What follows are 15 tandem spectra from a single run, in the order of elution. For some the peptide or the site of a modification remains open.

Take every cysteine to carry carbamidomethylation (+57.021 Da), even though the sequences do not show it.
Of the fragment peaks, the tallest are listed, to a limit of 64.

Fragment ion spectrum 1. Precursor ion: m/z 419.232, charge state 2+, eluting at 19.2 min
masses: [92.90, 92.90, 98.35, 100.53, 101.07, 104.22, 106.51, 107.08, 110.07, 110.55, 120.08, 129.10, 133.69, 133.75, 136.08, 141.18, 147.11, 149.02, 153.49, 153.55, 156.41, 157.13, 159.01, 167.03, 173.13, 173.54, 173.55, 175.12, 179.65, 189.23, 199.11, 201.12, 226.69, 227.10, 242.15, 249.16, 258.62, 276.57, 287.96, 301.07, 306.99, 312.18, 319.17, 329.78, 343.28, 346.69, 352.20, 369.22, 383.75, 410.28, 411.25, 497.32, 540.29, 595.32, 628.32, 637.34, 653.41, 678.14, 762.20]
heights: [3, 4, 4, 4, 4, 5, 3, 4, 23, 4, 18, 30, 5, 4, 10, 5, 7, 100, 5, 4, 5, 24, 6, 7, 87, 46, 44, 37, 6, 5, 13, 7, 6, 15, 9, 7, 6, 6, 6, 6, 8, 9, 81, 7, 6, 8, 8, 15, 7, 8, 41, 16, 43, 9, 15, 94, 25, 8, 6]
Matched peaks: 175.12 [y1 +R], 312.18 [y2 +H], 411.25 [y3 +V], 540.29 [y4 +E], 637.34 [y5 +P], 319.17 [y5++], 201.12 [b2 +SL], 173.13 [a2], 199.11 [int. PE-CO], 227.10 [int. PE], 110.07 [imm(H)]
Candidate peptides:
* SLPEVHR (almost certain)
PTMs: none | Theoretical neutral mass: 836.4505 Da | Matched intensity: 45% | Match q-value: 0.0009

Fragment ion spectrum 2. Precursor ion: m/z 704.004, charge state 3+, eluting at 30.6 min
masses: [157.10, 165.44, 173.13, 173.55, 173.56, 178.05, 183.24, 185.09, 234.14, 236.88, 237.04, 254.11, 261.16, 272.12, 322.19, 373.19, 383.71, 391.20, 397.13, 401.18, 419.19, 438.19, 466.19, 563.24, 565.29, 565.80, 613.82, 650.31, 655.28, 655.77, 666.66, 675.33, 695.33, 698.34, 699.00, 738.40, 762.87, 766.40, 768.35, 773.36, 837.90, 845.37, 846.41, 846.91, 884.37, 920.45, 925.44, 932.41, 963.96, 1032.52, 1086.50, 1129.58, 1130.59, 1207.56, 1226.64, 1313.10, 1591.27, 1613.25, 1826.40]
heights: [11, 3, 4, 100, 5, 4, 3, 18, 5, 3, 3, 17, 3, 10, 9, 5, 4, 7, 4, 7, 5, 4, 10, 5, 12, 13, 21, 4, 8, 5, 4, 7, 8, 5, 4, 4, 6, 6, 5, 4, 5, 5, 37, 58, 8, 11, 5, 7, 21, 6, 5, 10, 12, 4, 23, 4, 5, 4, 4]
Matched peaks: 234.14 [y2 +SK], 1032.52 [y12], 1129.58 [y13 +P], 565.29 [y13++], 1226.64 [y14 +P], 613.82 [y14++], 846.41 [y18++], 185.09 [b2 +SP], 272.12 [b3 +S], 419.19 [b4 +F], 884.37 [b8], 837.90 [y18-NH3++], 254.11 [b3-H2O], 401.18 [b4-H2O], 157.10 [a2], 391.20 [a4], 466.19 [int. PACH], 563.24 [int. PACHP], 565.80 [y13++ M+1], 846.91 [y18++ M+1], 1130.59 [y13 M+1]
Candidate peptides:
* SPSFPACHPPPAGASSSVAASK (highly likely)
PTMs: only the fixed ones | Theoretical neutral mass: 2108.9949 Da | Matched intensity: 50% | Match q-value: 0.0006

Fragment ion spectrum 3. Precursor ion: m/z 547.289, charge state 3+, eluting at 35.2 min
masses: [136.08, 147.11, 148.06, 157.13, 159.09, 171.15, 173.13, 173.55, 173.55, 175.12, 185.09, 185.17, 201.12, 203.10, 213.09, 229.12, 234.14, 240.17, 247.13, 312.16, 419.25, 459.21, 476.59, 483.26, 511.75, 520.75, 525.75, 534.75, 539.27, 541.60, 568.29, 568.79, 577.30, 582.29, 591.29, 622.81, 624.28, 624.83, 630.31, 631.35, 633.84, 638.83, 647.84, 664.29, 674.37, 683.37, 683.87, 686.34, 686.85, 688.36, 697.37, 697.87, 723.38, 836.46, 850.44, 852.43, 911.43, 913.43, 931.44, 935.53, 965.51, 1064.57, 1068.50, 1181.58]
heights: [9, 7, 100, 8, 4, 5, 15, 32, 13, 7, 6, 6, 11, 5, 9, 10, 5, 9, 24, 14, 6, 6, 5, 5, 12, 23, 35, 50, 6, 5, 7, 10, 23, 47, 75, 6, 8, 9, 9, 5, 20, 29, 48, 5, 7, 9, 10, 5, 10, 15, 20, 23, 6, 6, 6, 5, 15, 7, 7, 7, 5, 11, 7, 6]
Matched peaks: 148.06 [y1 +E], 247.13 [y2 +V], 459.21 [b4], 931.44 [b8], 1068.50 [b9 +H], 534.75 [b9++], 1181.58 [b10 +L], 591.29 [b10++], 647.84 [b11++ +I], 697.37 [b12++ +V], 229.12 [y2-H2O], 213.09 [b2-H2O], 312.16 [b3-H2O], 913.43 [b8-H2O], 525.75 [b9-H2O++], 582.29 [b10-H2O++], 638.83 [b11-H2O++], 688.36 [b12-H2O++], 203.10 [a2], 173.13 [int. TV-CO], 201.12 [int. TV], 697.87 [b12++ M+1]
Candidate peptides:
* ETVEKENTHLIVVE (almost certain)
PTMs: none | Theoretical neutral mass: 1638.8465 Da | Matched intensity: 60% | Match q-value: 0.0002

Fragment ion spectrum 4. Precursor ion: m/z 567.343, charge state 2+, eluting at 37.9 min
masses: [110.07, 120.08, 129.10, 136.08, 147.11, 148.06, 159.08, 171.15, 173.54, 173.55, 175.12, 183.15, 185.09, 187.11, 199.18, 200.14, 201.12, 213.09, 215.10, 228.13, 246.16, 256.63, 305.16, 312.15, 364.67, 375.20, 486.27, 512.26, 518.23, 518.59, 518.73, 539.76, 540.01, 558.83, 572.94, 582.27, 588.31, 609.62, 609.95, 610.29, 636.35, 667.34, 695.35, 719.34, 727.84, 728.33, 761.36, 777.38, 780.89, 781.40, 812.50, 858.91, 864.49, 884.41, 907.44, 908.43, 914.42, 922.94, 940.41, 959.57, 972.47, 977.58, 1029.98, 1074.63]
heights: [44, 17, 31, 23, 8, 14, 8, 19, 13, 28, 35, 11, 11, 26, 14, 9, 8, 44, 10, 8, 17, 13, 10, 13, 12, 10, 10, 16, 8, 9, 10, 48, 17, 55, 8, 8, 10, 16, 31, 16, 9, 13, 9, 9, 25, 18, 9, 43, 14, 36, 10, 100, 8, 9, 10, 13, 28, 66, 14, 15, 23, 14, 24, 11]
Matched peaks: 175.12 [y1 +R], 864.49 [y8], 977.58 [y9 +L], 812.50 [b8], 959.57 [b9 +F], 305.16 [y2-NH3], 558.83 [p-NH3++], 120.08 [imm(F)]
Candidate peptides:
* RLLSAATVFR (highly likely)
PTMs: none | Theoretical neutral mass: 1132.6717 Da | Matched intensity: 13% | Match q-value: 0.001
Likely interfering peptide: IPDVQYVNRPFPDSEHEAR (4+, m/z 568.03): 246.16 [y2], 375.20 [y3], 512.26 [y4], 728.33 [y6], 940.41 [y8]

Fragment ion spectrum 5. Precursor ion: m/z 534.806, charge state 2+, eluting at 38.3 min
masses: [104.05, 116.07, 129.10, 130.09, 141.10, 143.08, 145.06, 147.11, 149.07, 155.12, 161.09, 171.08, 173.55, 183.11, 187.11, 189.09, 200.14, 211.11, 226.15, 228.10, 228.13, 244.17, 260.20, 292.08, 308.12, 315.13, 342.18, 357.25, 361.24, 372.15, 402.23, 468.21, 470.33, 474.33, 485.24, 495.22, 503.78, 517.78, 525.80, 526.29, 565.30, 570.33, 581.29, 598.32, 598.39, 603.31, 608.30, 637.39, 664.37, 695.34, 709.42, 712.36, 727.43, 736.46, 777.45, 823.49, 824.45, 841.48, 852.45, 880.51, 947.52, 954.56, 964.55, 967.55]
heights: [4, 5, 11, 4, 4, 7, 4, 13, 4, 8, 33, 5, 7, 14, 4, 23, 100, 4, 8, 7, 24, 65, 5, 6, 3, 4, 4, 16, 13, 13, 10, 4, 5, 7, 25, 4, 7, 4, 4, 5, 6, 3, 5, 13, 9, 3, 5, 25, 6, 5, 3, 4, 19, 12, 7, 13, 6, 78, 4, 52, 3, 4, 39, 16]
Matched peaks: 147.11 [y1 +K], 244.17 [y2 +P], 357.25 [y3 +L], 470.33 [y4 +L], 598.39 [y5 +Q], 727.43 [y6 +E], 841.48 [y7 +N], 954.56 [y8 +L], 228.13 [b2 +NL], 342.18 [b3 +N], 712.36 [b6 +EQL], 129.10 [y1-H2O], 130.09 [y1-NH3], 226.15 [y2-H2O], 709.42 [y6-H2O], 824.45 [y7-NH3], 211.11 [b2-NH3], 695.34 [b6-NH3], 200.14 [a2], 525.80 [p-H2O++], 526.29 [p-NH3++], 372.15 [int. NEQ], 485.24 [int. LNEQ]
Candidate peptides:
* NLNEQLLPK (almost certain)
PTMs: none | Theoretical neutral mass: 1067.5975 Da | Matched intensity: 51% | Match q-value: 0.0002

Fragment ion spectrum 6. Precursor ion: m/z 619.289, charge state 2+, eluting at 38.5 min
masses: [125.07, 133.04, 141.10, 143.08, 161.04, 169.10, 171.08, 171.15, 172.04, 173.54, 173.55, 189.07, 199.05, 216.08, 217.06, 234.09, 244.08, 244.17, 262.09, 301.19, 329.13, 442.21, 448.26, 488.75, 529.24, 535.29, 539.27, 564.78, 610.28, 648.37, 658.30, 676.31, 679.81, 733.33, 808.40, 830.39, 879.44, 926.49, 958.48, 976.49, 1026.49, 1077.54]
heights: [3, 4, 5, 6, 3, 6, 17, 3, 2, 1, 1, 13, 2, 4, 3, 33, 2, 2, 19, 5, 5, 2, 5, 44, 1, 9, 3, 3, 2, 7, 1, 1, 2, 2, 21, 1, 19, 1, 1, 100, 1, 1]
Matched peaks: 535.29 [y5], 648.37 [y6 +I], 879.44 [y8 +CA], 976.49 [y9 +P], 488.75 [y9++], 262.09 [b2 +NM(ox)], 244.08 [b2-H2O], 234.09 [a2], 610.28 [p-H2O++], 141.10 [int. PA-CO], 169.10 [int. PA], 329.13 [int. PCA], 442.21 [int. PCAI], 133.04 [imm(C(cam))]
Candidate peptides:
* NM(ox)PCAIPAGYK (highly likely)
PTMs: oxidation on M2 | Theoretical neutral mass: 1236.5631 Da | Matched intensity: 70% | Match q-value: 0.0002

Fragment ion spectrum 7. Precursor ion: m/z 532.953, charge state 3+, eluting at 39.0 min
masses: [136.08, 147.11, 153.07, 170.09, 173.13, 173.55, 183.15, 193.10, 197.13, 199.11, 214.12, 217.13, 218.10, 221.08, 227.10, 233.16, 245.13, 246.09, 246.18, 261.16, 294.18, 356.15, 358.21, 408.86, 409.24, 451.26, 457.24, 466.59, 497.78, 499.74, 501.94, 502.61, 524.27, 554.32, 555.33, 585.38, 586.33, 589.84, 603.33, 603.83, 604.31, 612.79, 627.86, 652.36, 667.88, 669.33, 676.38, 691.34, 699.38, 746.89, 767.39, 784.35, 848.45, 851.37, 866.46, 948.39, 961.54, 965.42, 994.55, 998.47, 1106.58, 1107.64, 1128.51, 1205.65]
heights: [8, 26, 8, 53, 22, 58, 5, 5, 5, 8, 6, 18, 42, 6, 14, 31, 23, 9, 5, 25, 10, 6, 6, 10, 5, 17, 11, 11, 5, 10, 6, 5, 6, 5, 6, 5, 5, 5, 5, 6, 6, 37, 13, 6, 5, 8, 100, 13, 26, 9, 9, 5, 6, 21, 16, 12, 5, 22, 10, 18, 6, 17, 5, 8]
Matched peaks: 147.11 [y1 +K], 246.18 [y2 +V], 409.24 [y3 +Y], 524.27 [y4 +D], 652.36 [y5 +K], 767.39 [y6 +D], 866.46 [y7 +V], 994.55 [y8 +K], 497.78 [y8++], 1107.64 [y9 +L], 554.32 [y9++], 627.86 [y10++ +F], 676.38 [y11++ +P], 451.26 [y11+++], 246.09 [b2 +NM], 848.45 [y7-H2O], 218.10 [a2], 358.21 [int. PFL], 585.38 [int. PFLKV], 136.08 [imm(Y)]
Candidate peptides:
* NMPFLKVDKDYVK (almost certain)
PTMs: none | Theoretical neutral mass: 1595.8382 Da | Matched intensity: 35% | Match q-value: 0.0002

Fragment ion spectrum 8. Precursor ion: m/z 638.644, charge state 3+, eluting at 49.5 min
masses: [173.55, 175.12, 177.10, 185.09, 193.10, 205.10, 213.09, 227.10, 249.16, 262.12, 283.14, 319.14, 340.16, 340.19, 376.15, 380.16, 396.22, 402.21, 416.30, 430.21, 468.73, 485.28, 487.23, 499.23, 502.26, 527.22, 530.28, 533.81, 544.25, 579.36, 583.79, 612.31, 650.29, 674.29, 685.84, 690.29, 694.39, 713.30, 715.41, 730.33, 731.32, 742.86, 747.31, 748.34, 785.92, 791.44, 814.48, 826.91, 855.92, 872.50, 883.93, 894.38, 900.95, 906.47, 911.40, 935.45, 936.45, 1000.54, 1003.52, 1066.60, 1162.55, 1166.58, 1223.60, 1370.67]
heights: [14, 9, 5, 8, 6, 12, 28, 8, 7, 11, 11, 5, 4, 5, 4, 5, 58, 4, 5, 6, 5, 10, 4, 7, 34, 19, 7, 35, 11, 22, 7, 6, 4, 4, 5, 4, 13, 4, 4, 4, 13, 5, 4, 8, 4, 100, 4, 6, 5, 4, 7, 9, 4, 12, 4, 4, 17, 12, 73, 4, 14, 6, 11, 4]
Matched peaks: 175.12 [y1 +R], 416.30 [y3 +LK], 579.36 [y4 +Y], 694.39 [y5 +D], 791.44 [y6 +P], 396.22 [y6++], 906.47 [y7 +D], 1003.52 [y8 +P], 502.26 [y8++], 1166.58 [y9 +Y], 583.79 [y9++], 1223.60 [y10 +G], 612.31 [y10++], 1370.67 [y11 +F], 685.84 [y11++], 742.86 [y12++ +N], 826.91 [y14++ +PA], 883.93 [y16++ +GG], 205.10 [b2 +FG], 262.12 [b3 +G], 430.21 [b5 +PA], 544.25 [b6 +N], 748.34 [b8 +FG], 911.40 [b9 +Y], 527.22 [b6-NH3], 674.29 [b7-NH3], 730.33 [b8-H2O], 731.32 [b8-NH3], 894.38 [b9-NH3], 177.10 [a2], 402.21 [a5], 185.09 [int. PD-CO], 213.09 [int. PD], 283.14 [int. PAN], 319.14 [int. NFG], 340.16 [int. GPAN], 376.15 [int. YPD], 487.23 [int. PANFG], 650.29 [int. PANFGY]
Candidate peptides:
* FGGPANFGYPDPDYLKR (almost certain)
PTMs: none | Theoretical neutral mass: 1912.9108 Da | Matched intensity: 74% | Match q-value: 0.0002

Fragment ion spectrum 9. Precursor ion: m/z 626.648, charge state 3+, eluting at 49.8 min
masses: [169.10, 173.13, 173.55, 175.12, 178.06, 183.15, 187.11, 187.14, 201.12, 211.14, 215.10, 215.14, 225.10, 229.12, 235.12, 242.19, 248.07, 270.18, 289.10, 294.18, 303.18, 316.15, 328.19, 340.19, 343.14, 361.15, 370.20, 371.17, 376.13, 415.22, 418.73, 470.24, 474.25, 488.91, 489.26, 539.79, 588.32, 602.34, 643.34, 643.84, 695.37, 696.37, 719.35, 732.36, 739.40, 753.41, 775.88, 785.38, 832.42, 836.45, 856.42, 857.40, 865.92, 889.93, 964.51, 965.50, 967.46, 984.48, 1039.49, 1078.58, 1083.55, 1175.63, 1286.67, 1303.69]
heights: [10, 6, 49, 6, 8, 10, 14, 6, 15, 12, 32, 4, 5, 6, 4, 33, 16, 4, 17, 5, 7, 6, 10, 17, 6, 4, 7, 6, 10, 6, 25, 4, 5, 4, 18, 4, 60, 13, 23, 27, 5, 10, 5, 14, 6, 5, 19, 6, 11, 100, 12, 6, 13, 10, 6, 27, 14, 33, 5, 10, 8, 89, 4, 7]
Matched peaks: 175.12 [y1 +R], 303.18 [y2 +Q], 489.26 [y3 +W], 602.34 [y4 +L], 739.40 [y5 +H], 370.20 [y5++], 836.45 [y6 +P], 418.73 [y6++], 965.50 [y7 +E], 1078.58 [y8 +L], 539.79 [y8++], 1175.63 [y9 +P], 588.32 [y9++], 1303.69 [y10 +Q], 732.36 [y11++ +C], 775.88 [y12++ +S], 832.42 [y13++ +L], 889.93 [y14++ +D], 215.10 [b2 +VD], 328.19 [b3 +L], 415.22 [b4 +S], 474.25 [y7-H2O++], 1286.67 [y10-NH3], 643.34 [y10-H2O++], 643.84 [y10-NH3++], 187.11 [a2], 173.13 [int. LS-CO], 183.15 [int. PL-CO], 201.12 [int. LS], 211.14 [int. PL], 229.12 [int. DL], 235.12 [int. PH], 248.07 [int. SC], 289.10 [int. CQ], 316.15 [int. DLS], 340.19 [int. PLE], 343.14 [int. LSC-H2O], 361.15 [int. LSC], 376.13 [int. SCQ]
Candidate peptides:
* VDLSCQPLEPHLWQR (almost certain)
PTMs: only the fixed ones | Theoretical neutral mass: 1876.9254 Da | Matched intensity: 72% | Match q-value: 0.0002

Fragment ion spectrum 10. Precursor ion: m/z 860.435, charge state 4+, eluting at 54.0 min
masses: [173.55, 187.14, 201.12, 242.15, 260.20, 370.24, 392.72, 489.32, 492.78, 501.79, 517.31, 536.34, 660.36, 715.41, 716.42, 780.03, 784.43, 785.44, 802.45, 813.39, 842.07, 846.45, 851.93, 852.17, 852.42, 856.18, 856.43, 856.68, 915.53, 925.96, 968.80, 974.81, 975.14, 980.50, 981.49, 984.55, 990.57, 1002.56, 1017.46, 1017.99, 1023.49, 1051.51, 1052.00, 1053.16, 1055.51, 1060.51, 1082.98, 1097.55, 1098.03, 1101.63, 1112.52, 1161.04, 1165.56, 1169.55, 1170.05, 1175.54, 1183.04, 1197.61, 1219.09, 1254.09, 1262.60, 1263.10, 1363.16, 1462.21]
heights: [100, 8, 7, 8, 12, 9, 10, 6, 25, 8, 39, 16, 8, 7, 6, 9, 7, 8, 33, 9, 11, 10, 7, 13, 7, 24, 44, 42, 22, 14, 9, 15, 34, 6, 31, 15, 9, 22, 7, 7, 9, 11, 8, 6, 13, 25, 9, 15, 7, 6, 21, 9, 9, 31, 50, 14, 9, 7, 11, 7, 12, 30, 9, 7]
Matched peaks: 260.20 [y2 +LK], 187.14 [y3++ +I], 536.34 [y4 +Y], 981.49 [y8], 660.36 [y11++ +PLK], 925.96 [y15++], 1055.51 [y17++ +CV], 1112.52 [y18++ +N], 1169.55 [y19++ +N], 780.03 [y19+++], 1219.09 [y20++ +V], 1262.60 [y21++ +S], 842.07 [y21+++], 974.81 [y25+++], 370.24 [b4], 517.31 [b5 +F], 715.41 [b7 +PT], 802.45 [b8 +S], 915.53 [b9 +I], 1002.56 [b10 +S], 501.79 [b10++], 1101.63 [b11 +V], 1060.51 [b19++], 1165.56 [b21++ +PL], 1161.04 [y19-NH3++], 1254.09 [y21-NH3++], 784.43 [b8-H2O], 392.72 [b8-H2O++], 984.55 [b10-H2O], 492.78 [b10-H2O++], 1051.51 [b19-H2O++], 1052.00 [b19-NH3++], 489.32 [a5], 856.18 [p-NH3++++], 201.12 [int. SI], 242.15 [int. GIA], 856.43 [p-NH3++++ M+1], 856.68 [p-NH3++++ M+2], 975.14 [y25+++ M+1], 1170.05 [y19++ M+1], 1263.10 [y21++ M+1]
Candidate peptides:
* KGIAFPTSISVNNCVCHFSPLKSDQDYILK (almost certain)
PTMs: only the fixed ones | Theoretical neutral mass: 3437.7112 Da | Matched intensity: 71% | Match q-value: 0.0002

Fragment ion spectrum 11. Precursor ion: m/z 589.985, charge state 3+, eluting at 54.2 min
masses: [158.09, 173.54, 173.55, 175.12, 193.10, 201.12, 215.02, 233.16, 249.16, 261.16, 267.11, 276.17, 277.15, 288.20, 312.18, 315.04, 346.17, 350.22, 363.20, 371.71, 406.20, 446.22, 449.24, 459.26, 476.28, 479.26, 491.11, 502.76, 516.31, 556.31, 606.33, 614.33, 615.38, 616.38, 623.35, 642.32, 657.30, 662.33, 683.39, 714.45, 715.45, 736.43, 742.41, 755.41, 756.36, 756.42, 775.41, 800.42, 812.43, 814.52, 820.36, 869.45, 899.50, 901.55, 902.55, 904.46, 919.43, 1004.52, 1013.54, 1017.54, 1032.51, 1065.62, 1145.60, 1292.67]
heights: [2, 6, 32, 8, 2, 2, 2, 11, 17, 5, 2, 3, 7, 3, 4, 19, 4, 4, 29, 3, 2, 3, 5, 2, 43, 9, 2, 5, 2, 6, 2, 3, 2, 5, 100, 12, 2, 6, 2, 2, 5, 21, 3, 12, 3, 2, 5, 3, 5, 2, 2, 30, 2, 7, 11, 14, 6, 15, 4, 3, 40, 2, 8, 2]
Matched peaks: 175.12 [y1 +R], 276.17 [y2 +T], 363.20 [y3 +S], 476.28 [y4 +L], 623.35 [y5 +F], 312.18 [y5++], 736.43 [y6 +I], 899.50 [y7 +Y], 1013.54 [y9 +GG], 350.22 [b3 +IVH], 479.26 [b4 +E], 642.32 [b5 +Y], 755.41 [b6 +I], 812.43 [b7 +G], 869.45 [b8 +G], 1032.51 [b9 +Y], 1145.60 [b10 +I], 1292.67 [b11 +F], 158.09 [y1-NH3], 346.17 [y3-NH3], 459.26 [y4-NH3], 614.33 [a5], 1004.52 [a9], 201.12 [int. LS], 233.16 [int. IF-CO], 249.16 [int. YI-CO], 261.16 [int. IF], 267.11 [int. HE], 277.15 [int. YI], 406.20 [int. EYI], 449.24 [int. FLST]
Candidate peptides:
* IVHEYIGGYIFLSTR (almost certain)
PTMs: none | Theoretical neutral mass: 1766.9356 Da | Matched intensity: 70% | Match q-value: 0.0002

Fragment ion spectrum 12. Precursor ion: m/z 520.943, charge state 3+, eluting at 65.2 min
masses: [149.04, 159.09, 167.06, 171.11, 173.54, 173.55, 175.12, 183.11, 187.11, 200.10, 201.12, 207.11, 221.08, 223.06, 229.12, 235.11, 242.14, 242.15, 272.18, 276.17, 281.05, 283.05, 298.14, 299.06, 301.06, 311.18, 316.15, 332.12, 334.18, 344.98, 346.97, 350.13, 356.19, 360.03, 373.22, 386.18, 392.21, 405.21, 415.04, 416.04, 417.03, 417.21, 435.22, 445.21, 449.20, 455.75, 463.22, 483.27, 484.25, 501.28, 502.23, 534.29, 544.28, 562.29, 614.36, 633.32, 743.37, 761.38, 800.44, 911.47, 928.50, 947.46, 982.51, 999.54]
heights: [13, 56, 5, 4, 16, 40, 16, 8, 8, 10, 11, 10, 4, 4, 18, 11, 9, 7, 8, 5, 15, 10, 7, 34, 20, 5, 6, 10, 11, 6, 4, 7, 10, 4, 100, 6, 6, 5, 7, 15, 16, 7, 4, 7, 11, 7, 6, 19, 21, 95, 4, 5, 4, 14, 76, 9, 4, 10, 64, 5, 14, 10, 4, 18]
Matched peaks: 175.12 [y1 +R], 276.17 [y2 +T], 373.22 [y3 +P], 187.11 [y3++], 501.28 [y4 +Q], 614.36 [y5 +L], 800.44 [y6 +W], 928.50 [y7 +Q], 999.54 [y8 +A], 229.12 [b2 +LD], 316.15 [b3 +S], 463.22 [b4 +F], 562.29 [b5 +V], 633.32 [b6 +A], 761.38 [b7 +Q], 947.46 [b8 +W], 356.19 [y3-NH3], 483.27 [y4-H2O], 484.25 [y4-NH3], 242.14 [y4-H2O++], 392.21 [y6-NH3++], 911.47 [y7-NH3], 455.75 [y7-H2O++], 982.51 [y8-NH3], 298.14 [b3-H2O], 445.21 [b4-H2O], 544.28 [b5-H2O], 743.37 [b7-H2O], 201.12 [a2], 435.22 [a4], 534.29 [a5], 171.11 [int. VA], 200.10 [int. AQ], 207.11 [int. SF-CO], 235.11 [int. SF], 242.15 [int. LQ], 332.12 [int. DSF-H2O], 334.18 [int. SFV], 350.13 [int. DSF], 386.18 [int. AQW], 405.21 [int. SFVA], 449.20 [int. DSFV], 159.09 [imm(W)]
Candidate peptides:
* LDSFVAQWLQPTR (almost certain)
PTMs: none | Theoretical neutral mass: 1559.8096 Da | Matched intensity: 75% | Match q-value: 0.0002

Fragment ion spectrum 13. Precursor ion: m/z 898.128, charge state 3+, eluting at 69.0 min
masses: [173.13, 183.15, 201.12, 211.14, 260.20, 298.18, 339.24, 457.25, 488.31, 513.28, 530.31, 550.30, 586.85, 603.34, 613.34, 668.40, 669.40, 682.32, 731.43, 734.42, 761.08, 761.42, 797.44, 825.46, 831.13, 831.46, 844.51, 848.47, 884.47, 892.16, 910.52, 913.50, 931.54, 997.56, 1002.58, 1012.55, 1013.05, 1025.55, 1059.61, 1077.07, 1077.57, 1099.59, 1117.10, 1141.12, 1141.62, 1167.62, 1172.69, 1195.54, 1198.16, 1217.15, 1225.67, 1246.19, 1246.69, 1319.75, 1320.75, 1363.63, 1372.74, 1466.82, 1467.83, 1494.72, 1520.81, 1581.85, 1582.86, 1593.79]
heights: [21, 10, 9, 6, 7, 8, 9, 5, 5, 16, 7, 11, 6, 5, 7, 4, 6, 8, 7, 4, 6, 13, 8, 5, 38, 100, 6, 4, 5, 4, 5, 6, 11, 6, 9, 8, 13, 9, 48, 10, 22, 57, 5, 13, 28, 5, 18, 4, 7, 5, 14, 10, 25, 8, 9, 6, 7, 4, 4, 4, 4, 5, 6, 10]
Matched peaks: 457.25 [y4], 669.40 [y6 +VL], 1099.59 [y10], 550.30 [y10++], 1195.54 [b11], 1494.72 [b14 +VSL], 1593.79 [b15 +V], 1363.63 [b13-H2O], 682.32 [b13-H2O++]
Candidate peptides:
* LASADGEHWIDVSLVPAFDVLGQPR (about even)

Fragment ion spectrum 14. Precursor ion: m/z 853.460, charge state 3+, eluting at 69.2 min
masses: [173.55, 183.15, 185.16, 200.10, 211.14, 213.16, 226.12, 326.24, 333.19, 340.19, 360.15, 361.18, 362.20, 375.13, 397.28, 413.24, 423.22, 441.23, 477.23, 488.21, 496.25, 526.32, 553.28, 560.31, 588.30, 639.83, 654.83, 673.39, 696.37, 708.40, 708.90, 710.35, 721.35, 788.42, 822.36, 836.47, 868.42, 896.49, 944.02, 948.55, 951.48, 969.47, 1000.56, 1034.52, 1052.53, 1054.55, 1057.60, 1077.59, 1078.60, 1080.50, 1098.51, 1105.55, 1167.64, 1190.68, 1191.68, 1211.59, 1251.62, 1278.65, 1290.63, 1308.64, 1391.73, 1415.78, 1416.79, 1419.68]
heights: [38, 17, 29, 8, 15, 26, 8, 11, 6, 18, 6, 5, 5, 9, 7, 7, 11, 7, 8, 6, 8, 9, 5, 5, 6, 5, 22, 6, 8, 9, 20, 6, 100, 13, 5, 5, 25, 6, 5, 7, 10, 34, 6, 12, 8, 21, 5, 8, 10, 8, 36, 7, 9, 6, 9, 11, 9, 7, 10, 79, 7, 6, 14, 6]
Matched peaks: 333.19 [y2 +WK], 496.25 [y3 +Y], 696.37 [y5 +TV], 896.49 [y7 +SL], 1054.55 [y9 +GT], 1167.64 [y10 +L], 944.02 [y16++], 1000.56 [y17++ +L], 375.13 [b3 +MDQ], 1278.65 [b11], 639.83 [b11++], 1391.73 [b12 +L]
Candidate peptides:
* MDQALLLIHNELLGTSLTVYWK (highly likely)
PTMs: none | Theoretical neutral mass: 2557.3614 Da | Matched intensity: 11% | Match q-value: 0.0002
Likely interfering peptide: VILAEFDYTAQPLETFPFDQSK (3+, m/z 853.76): 213.16 [b2], 326.24 [b3], 362.20 [y3], 397.28 [b4], 477.23 [y4], 526.32 [b5], 673.39 [b6], 721.35 [y6], 788.42 [b7], 868.42 [y7], 951.48 [b8], 969.47 [y8], 1052.53 [b9], 1098.51 [y9], 1211.59 [y10], 1251.62 [b11], 1308.64 [y11]

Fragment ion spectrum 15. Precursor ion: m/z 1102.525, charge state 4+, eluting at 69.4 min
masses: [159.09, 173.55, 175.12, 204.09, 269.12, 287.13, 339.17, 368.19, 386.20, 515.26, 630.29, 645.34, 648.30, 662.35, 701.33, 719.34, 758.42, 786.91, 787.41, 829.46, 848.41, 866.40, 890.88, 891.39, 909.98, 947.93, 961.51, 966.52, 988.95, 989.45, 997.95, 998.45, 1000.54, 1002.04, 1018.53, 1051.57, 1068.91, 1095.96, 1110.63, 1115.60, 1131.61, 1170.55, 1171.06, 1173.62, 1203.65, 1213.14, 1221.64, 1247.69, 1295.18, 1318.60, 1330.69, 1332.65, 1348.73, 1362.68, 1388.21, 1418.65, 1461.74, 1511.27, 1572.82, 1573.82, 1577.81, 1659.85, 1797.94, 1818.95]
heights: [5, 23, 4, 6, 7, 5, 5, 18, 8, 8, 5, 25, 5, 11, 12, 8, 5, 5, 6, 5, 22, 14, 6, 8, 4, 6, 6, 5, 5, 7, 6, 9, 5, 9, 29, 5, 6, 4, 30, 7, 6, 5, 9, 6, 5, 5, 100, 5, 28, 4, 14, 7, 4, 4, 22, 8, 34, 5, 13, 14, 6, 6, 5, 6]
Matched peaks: 175.12 [y1 +R], 662.35 [y6], 961.51 [y8 +LW], 1018.53 [y9 +G], 1131.61 [y10 +I], 1362.68 [y12 +CA], 1572.82 [y14 +PL], 786.91 [y14++], 1659.85 [y15 +S], 890.88 [b15++], 997.95 [b17++ +IT], 988.95 [b17-H2O++], 989.45 [b17-NH3++], 159.09 [imm(W)], 787.41 [y14++ M+1], 891.39 [b15++ M+1], 998.45 [b17++ M+1], 1573.82 [y14 M+1]
Candidate peptides:
* QISHTEMEHEVACLDITPLGDSNGLSPLCAIGLWTDISAR (highly likely)
PTMs: only the fixed ones | Theoretical neutral mass: 4406.0981 Da | Matched intensity: 22% | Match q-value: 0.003

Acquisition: Biological source: Mus musculus. Sample conditions: material: macrophage protein extract; treatment: LPS stimulation overnight; dose: 500 ng/ml LPS; extract: immunoprecipitation with biotinylated monoclonal antibody. Digested with trypsin. The measurements used Orbitrap Fusion Lumos as the mass spectrometer and HCD for fragmentation.